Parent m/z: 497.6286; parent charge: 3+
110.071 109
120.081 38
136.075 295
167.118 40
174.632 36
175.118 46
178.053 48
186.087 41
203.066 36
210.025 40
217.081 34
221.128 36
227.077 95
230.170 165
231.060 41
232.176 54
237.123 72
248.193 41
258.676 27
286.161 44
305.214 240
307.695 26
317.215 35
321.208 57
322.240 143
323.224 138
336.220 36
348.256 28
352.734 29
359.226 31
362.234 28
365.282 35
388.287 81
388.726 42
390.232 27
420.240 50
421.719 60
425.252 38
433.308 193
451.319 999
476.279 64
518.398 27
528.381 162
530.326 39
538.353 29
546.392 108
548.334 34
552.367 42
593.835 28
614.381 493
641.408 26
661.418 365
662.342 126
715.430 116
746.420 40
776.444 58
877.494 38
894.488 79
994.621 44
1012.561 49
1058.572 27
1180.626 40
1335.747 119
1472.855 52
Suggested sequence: (tmtpro)-KLDDTYK(tmtpro) [50%] or K(tmtpro)LDDTYK(tmtpro) [35%]
Positional isomers that this scan does not fully resolve.
Observed mass: 1489.864 Da
Ions assigned, taking the likeliest candidate:
136.075 Y immonium
203.066 int(DD-CO)
217.081 int(DT)
231.060 int(DD)
305.214 whole tag
307.695 y2^2
388.726 b4^2
433.308 b1
451.319 y1
518.398 a2
528.381 b2-H2O
546.392 b2
614.381 y2
661.418 b3
715.430 y3
776.444 b4
877.494 b5
1058.572 y6

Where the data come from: Digest: trypsin. Instrument used: Orbitrap Exploris 480. Charge deconvolution was applied to those fragments whose charge was readable.